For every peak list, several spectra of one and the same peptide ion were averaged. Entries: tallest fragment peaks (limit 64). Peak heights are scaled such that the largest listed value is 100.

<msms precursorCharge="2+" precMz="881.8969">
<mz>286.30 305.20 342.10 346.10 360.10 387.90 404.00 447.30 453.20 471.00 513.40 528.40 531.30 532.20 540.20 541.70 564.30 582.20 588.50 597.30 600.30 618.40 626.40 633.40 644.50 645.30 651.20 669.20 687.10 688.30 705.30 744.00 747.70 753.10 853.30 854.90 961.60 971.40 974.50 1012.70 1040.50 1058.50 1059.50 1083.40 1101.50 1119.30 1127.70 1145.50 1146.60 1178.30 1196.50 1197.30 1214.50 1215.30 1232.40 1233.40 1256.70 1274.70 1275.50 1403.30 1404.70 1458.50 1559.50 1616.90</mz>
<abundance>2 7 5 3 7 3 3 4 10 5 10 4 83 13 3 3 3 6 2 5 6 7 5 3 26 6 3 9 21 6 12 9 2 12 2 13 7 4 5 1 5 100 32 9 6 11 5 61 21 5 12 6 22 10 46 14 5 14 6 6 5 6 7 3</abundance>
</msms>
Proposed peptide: EETEESPSTELPETGK
Confidence: almost certain
Formula: C72H115N17O34; Theoretical neutral mass: 1761.7792 Da; Protein: Uncharacterized serine-rich protein C18E5.07 (SPBC18E5.07, O94497); Organism: Schizosaccharomyces pombe
Fragment assignments: 1058.50 (y10), 531.30 (y5), 1145.50 (y11), 1232.40 (b11), 1059.50 (y10 isotope), 644.50 (y6), 1214.50 (b11-H2O), 1146.60 (y11 isotope), 687.10 (b6-H2O), 1233.40 (b11 isotope), 1274.70 (y12), 532.20 (y5 isotope), 753.10 (y14 2+), 705.30 (b6), 1119.30 (b10), 1215.30 (b11-H2O isotope), 513.40 (y5-H2O), 744.00 (y14-H2O 2+), 1559.50 (b14), 961.60 (y9), 618.40 (b5), 360.10 (b3), 305.20 (y3), 1101.50 (b10-H2O), 600.30 (b5-H2O), 1275.50 (y12 isotope), 1458.50 (b13), 471.00 (b4-H2O), 342.10 (b3-H2O), 1127.70 (y11-H2O), 1040.50 (y10-H2O), 1256.70 (y12-H2O), 626.40 (y6-H2O)

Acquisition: Species: Schizosaccharomyces pombe. The fragmentation method was CID. Low-resolution MS/MS; allow 0.5 m/z on fragment masses.